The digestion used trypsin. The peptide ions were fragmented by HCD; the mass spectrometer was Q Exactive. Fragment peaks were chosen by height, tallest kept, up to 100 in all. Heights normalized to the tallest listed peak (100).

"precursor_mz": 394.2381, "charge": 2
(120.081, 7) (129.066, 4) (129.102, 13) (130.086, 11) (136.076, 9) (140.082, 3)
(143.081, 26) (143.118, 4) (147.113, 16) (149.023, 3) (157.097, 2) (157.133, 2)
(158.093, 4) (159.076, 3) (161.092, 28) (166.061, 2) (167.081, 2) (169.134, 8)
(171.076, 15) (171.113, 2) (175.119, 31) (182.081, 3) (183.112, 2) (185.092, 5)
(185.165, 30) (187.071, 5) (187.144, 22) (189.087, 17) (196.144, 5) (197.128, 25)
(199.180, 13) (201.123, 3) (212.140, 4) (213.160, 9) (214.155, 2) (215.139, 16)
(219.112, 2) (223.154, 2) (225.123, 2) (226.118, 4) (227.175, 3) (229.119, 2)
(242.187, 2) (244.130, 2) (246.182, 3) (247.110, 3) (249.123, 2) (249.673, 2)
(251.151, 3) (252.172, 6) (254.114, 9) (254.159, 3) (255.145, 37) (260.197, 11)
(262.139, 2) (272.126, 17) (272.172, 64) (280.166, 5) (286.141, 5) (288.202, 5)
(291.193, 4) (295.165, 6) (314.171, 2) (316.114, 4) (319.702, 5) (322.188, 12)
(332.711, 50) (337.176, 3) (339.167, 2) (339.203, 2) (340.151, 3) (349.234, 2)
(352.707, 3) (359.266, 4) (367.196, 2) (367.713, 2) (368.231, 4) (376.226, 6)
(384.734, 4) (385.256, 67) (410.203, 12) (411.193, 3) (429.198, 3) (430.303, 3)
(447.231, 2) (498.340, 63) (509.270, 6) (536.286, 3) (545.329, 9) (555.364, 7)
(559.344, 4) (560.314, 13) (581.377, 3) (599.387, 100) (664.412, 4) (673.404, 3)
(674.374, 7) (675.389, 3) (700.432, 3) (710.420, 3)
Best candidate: STTIIPR
Reliability: near certain, 98%
Mods: none
Elemental formula: C34H62N10O11
Calculated monoisotopic mass: 786.4600 Da
Precursor error: +2.1 ppm
Cleavages seen: 6 of 6
Neutral mass: 786.462 Da
Assignments:
158.093 → y1-NH3
161.092 → a2
171.076 → b2-H2O
175.119 → y1
187.144 → internal TI-CO
189.087 → b2
197.128 → internal TI-H2O
199.180 → internal II-CO
215.139 → internal TI
227.175 → internal II
249.673 → y4++
254.159 → y2-H2O
255.145 → y2-NH3
262.139 → a3
272.126 → b3-H2O
272.172 → y2
291.193 → y5-H2O++
368.231 → y3-NH3
385.256 → y3
498.340 → y4
581.377 → y5-H2O
599.387 → y5
700.432 → y6